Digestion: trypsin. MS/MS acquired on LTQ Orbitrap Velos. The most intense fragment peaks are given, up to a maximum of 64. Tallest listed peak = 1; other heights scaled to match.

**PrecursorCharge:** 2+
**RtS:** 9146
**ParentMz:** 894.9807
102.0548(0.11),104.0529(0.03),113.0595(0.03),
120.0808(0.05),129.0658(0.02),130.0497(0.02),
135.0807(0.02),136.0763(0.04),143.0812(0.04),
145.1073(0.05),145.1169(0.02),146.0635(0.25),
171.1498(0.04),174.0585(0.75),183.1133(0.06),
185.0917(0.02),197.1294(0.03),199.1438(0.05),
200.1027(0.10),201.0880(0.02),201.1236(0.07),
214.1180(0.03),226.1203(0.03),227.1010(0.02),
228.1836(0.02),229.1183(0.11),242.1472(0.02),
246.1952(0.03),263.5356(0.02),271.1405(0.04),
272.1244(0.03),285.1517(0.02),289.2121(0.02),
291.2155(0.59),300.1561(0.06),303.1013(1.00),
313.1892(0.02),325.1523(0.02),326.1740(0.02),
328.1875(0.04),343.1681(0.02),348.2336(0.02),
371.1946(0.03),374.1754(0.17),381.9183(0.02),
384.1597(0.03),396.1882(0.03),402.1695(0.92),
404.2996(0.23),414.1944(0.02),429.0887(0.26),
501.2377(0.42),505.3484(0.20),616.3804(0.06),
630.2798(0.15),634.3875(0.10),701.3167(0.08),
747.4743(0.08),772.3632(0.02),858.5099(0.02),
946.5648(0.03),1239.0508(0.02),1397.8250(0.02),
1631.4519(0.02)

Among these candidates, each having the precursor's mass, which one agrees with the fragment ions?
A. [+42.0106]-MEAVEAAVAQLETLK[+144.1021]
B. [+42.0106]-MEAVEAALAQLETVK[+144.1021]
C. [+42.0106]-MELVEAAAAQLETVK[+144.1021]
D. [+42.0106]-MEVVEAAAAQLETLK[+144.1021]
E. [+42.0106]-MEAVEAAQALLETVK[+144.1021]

D. Compare the matched b and y ions: 8 for A, 3 for B, 3 for C, 12 for D and 3 for E.

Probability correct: 0.99
What each peak is: imm E at 102.05, imm M at 104.05, internal-AA at 143.08, a1 at 146.06, internal-VV-CO at 171.15, b1 at 174.06, internal-VV at 199.14, internal-AQ at 200.10, internal-EA at 201.09, internal-EV-CO at 201.12, internal-AAA at 214.12, internal-EV at 229.12, internal-AAQ at 271.14, internal-EAA at 272.12, y1 at 291.22, internal-VEA at 300.16, b2 at 303.10, internal-AQL at 313.19, internal-EVV at 328.19, internal-QLE at 371.19, a3 at 374.18, b3-H2O at 384.16, b3 at 402.17, y2 at 404.30, b4 at 501.24, y3 at 505.35, y4-H2O at 616.38, b5 at 630.28, y4 at 634.39, b6 at 701.32, y5 at 747.47, y6-NH3 at 858.51, y7 at 946.56